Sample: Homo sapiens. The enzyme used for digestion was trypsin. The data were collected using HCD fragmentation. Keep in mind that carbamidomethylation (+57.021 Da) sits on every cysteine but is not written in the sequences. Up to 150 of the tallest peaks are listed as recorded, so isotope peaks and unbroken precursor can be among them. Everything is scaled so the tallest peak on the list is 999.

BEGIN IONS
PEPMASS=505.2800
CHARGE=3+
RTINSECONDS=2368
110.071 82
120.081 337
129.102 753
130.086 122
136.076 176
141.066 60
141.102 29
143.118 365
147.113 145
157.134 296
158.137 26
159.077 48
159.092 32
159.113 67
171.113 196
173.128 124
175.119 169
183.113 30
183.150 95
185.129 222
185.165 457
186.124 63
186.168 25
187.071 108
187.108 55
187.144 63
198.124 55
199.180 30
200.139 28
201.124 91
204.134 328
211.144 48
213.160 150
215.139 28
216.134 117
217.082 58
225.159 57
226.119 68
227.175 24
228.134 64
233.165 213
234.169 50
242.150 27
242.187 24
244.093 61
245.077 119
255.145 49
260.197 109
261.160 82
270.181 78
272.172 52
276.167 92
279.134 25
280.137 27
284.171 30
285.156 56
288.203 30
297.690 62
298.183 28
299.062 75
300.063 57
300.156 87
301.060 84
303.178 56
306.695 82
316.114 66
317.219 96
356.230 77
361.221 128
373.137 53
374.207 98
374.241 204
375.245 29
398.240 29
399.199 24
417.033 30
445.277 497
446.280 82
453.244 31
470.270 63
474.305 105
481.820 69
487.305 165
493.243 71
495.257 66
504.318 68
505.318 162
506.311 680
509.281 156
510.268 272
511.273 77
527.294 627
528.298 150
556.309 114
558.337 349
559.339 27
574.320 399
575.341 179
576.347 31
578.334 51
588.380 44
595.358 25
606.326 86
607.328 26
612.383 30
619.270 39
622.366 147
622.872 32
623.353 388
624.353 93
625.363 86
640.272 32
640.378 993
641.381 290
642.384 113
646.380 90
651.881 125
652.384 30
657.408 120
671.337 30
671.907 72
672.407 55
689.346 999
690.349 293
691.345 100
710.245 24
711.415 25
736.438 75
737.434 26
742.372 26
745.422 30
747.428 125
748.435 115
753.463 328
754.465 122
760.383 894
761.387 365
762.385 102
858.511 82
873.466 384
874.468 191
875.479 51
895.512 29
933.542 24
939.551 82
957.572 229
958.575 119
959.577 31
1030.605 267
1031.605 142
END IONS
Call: KNLNGILADEAGLGK via the M+1 peak, 90%
Mods: none
Cleavages seen: 12 of 14
Observed mass: 1512.818 Da (M+1 peak)
Annotated peaks:
129.102,y1-H2O+
130.086,y1-NH3+
143.118,int. GI-CO
147.113,y1+
157.134,int. LA-CO
158.137,int. LA-CO M+1
159.077,int. AD-CO
159.113,y3++
171.113,int. GI
185.129,int. LA
186.124,y2-H2O+
187.071,int. AD
187.108,y2-NH3+
199.180,int. IL-CO
200.139,int. NL-CO
204.134,y2+
217.082,int. DE-CO
226.119,b2-NH3+
227.175,int. IL
228.134,int. NL
242.150,int. AGL
245.077,int. DE
255.145,b5-H2O++
285.156,int. LNG
300.156,int. LAD
316.114,int. ADE
317.219,y3+
356.230,b3+
373.137,int. DEAG
374.241,y4+
375.245,y4+ M+1
398.240,int. LNGI
399.199,int. NLNG
445.277,y5+
446.280,y5+ M+1
453.244,b4-NH3+
470.270,b4+
509.281,b5-H2O+
510.268,b5-NH3+
511.273,b5-NH3+ M+1
527.294,b5+
528.298,b5+ M+1
556.309,y6-H2O+
574.320,y6+
612.383,a6+
622.366,b6-H2O+
623.353,b6-NH3+
624.353,b6-NH3+ M+1
640.378,b6+
641.381,b6+ M+1
642.384,b6+ M+2
671.337,y7-H2O+
689.346,y7+
690.349,y7+ M+1
736.438,b7-NH3+
737.434,b7-NH3+ M+1
742.372,y8-H2O+
753.463,b7+
754.465,b7+ M+1
760.383,y8+
761.387,y8+ M+1
762.385,y8+ M+2
873.466,y9+
874.468,y9+ M+1